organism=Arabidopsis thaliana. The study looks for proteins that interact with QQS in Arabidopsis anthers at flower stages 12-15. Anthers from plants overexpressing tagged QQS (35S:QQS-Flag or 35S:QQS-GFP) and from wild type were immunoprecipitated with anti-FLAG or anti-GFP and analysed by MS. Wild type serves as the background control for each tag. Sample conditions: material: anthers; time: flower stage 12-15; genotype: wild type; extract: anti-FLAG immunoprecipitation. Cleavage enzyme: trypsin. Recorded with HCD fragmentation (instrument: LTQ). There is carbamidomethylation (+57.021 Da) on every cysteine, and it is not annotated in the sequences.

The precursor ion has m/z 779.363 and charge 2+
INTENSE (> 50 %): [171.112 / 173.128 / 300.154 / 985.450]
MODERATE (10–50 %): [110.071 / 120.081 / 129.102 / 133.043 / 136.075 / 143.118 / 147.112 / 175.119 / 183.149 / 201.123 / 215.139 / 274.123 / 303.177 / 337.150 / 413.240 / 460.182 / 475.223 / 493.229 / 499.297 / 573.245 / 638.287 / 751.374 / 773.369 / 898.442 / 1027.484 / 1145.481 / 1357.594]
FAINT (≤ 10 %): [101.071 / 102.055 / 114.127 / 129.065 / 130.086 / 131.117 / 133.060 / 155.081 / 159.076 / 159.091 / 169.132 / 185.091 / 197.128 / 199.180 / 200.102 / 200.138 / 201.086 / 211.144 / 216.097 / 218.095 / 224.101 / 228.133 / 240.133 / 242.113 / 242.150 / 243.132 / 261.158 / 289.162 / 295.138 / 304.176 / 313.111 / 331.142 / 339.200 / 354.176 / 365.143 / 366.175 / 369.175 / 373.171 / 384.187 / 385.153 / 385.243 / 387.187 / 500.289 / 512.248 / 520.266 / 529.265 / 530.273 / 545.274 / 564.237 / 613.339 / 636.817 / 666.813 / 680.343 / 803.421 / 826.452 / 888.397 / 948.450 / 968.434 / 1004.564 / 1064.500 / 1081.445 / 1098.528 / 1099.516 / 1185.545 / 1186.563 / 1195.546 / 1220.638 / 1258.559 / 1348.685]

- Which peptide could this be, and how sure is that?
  {"GIEICPDCNPLNR": "99%"}

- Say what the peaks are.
  985.450,y8
300.154,b3
171.112,b2
143.118,a2
1145.481,y9
175.119,y1
573.245,y9(2+)
773.369,y6
133.043,C(cam) immonium
499.297,y4
493.229,y8(2+)
413.240,b4
102.055,E immonium
387.187,y6(2+)
1258.559,y10
289.162,y2
888.397,y7
385.243,a4
613.339,y5
564.237,y9-H2O(2+)

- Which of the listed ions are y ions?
  y1, y2, y4, y5, y6, y7, y8, y9 and y10.

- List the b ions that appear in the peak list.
  b2, b3 and b4.

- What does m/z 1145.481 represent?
  The peak at m/z 1145.481 is assigned to y9, which represents the last 9 residues (CPDCNPLNR), charge 1+.

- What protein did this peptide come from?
  Patatin (At1g33270, A0A178W4A0), residues 301 to 313; the same sequence is also encoded elsewhere (other genes: 1).